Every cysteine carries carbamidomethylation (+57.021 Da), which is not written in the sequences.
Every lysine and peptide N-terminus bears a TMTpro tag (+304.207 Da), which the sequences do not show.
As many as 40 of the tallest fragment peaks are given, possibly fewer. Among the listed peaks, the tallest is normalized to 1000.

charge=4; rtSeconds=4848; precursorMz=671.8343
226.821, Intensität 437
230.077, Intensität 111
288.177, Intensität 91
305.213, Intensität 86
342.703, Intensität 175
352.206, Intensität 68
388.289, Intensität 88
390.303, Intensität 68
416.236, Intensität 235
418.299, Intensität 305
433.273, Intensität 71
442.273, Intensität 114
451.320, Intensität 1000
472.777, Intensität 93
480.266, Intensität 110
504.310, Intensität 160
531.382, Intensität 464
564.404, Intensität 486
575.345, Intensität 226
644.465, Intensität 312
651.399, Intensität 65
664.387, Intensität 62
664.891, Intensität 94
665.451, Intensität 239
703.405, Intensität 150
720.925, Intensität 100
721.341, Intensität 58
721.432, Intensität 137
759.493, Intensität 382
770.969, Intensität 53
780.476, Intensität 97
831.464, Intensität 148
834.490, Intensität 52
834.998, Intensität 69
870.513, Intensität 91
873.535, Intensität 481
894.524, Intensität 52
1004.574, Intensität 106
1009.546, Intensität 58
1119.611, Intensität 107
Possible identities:
- HIEFQVFGDSTGNVQHFFDR (90%)
Modified residues: only the fixed ones
Calculated mass: 2683.3104 Da
Explained intensity: 13%
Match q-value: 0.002
Protein: Pyruvate carboxylase (Bd3578, Q6MHG7)
Residues: 210-229
Species: Bdellovibrio bacteriovorus
Observed mass: 2683.308 Da
Residues the ladder does not order: I2-E3, V6-Q15, H16-R20
Matched peaks: y5+ (721.341), b1+ (442.273), b3++ (342.703), b4+ (831.464), b4++ (416.236), b5++ (480.266), cleaved tag (305.213)
Apparently also in the isolation window: ILLDNMDNDTLK/3 at m/z 671.71, with y1+ (451.320), b2+ (531.382), y2+ (564.404), b3+ (644.465), y3+ (665.451), b4+ (759.493), y4+ (780.476), b5+ (873.535), y5+ (894.524), b6+ (1004.574), y6+ (1009.546)

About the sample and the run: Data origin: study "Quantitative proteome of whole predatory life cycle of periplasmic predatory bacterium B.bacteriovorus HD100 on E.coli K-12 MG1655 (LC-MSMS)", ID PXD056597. Organism of origin: Bdellovibrio bacteriovorus HD100. Sample details: strain: HD100 and K-12 MG1655; material: cell pellet; genotype: wild type; medium: Ca/HEPES buffer. The digesting enzyme was trypsin. Acquired on Orbitrap Fusion Lumos.